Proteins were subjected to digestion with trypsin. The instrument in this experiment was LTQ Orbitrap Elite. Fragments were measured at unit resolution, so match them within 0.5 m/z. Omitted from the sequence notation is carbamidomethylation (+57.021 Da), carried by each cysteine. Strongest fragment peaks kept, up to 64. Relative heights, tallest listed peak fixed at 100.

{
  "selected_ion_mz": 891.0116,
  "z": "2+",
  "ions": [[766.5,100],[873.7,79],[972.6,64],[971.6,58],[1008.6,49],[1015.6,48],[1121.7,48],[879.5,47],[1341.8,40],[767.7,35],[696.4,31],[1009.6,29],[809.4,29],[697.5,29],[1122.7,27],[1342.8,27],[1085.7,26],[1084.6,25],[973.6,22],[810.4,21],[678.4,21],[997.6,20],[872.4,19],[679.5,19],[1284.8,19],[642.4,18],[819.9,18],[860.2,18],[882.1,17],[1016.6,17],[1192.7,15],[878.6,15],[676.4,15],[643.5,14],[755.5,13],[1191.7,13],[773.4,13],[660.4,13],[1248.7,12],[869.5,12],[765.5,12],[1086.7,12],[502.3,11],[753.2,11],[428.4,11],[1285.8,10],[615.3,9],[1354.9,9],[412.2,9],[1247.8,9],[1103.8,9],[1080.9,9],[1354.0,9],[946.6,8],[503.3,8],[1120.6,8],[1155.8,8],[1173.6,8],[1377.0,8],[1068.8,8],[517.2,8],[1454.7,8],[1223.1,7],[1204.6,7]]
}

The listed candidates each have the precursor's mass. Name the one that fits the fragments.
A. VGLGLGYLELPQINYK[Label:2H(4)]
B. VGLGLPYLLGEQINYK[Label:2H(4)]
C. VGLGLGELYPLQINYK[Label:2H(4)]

It's A: VGLGLGYLELPQINYK[Label:2H(4)].

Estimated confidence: very strong
Ions assigned: {"y_6": 766.5, "y_8": 1008.6, "b_10": 1015.6, "y_9": 1121.7, "y_7": 879.5, "y_11": 1341.8, "y_6 13C": 767.7, "y_8 13C": 1009.6, "y_9 13C": 1122.7, "y_11 13C": 1342.8, "b_10-18": 997.6, "y_10": 1284.8, "b_7-18": 642.4, "precursor-18^2": 882.1, "b_10 13C": 1016.6, "b_8-18": 755.5, "b_8": 773.4, "b_7": 660.4, "y_3": 428.4, "y_10 13C": 1285.8, "y_12": 1454.7}